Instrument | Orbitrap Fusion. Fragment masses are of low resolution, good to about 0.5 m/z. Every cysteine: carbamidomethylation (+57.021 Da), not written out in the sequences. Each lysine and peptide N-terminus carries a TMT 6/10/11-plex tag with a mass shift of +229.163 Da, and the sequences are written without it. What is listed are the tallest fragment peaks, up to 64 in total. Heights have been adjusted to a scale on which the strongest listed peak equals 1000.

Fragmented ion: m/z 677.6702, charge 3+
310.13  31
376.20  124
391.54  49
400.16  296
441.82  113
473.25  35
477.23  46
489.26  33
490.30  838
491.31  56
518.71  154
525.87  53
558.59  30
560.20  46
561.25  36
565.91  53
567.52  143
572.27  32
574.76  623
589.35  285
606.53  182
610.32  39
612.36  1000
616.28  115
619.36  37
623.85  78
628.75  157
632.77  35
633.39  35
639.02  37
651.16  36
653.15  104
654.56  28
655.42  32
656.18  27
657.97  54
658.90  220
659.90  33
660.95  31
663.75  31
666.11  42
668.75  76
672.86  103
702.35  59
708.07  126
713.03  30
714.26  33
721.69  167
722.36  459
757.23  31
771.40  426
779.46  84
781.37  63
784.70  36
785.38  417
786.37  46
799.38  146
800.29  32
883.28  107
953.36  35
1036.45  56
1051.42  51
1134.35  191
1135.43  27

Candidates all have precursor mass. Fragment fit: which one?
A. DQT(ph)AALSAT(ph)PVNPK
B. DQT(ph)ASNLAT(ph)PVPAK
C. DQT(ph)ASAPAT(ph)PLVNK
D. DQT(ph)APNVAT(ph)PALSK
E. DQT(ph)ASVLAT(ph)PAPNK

It's C: DQT(ph)ASAPAT(ph)PLVNK.

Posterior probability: 85%
Competing matches: DQTAS(ph)APAT(ph)PLVNK (confidence 15%)
Fragment matches (best match): 376.20 is y1; 400.16 is y5++; 441.82 is b7-H3PO4++ or y6-H3PO4++; 490.30 is y2; 491.31 is y2 isotope; 525.87 is y8-H3PO4++; 567.52 is b9-H3PO4++; 572.27 is y3-NH3; 574.76 is y8++; 589.35 is y3; 610.32 is y9++; 616.28 is b10-H3PO4++; 672.86 is b11-H3PO4++; 702.35 is y4; 714.26 is b5-H3PO4; 721.69 is b11++; 771.40 is b12++; 779.46 is b13-H3PO4++; 785.38 is b6-H3PO4; 786.37 is b6-H3PO4 isotope; 799.38 is y5; 800.29 is y5 isotope; 883.28 is b6; 953.36 is b8-H3PO4; 1134.35 is b9-H3PO4; 1135.43 is b9-H3PO4 isotope